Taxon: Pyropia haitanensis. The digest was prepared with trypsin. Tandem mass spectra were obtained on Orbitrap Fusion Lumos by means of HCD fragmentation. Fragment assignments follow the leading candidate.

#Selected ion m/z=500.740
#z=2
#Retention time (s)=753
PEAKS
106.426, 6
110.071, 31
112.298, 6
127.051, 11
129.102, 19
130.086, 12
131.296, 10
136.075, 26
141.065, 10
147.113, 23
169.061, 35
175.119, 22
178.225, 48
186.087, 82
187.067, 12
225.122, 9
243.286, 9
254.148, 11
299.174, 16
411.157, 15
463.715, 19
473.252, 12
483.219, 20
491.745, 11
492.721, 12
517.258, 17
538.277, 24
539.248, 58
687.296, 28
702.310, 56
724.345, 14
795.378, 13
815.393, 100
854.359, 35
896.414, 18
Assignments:
m/z 147.113: y1+
m/z 539.248: y5+
m/z 702.310: y6+
m/z 815.393: y7+
m/z 186.087: b2+
m/z 299.174: b3+
m/z 854.359: b8+
m/z 129.102: y1-H2O+
m/z 130.086: y1-NH3+
m/z 463.715: y8-NH3++
m/z 169.061: b2-NH3+
m/z 136.075: immonium Y
What it could be:
1. GQLYPTGDK with a sodium ion in place of a proton (+21.982 Da) (unlocalised) 60%
2. GQIYPTGDK, carrying a sodium ion in place of a proton (+21.982 Da) at an undetermined site 30%
Neutral mass: 999.465 Da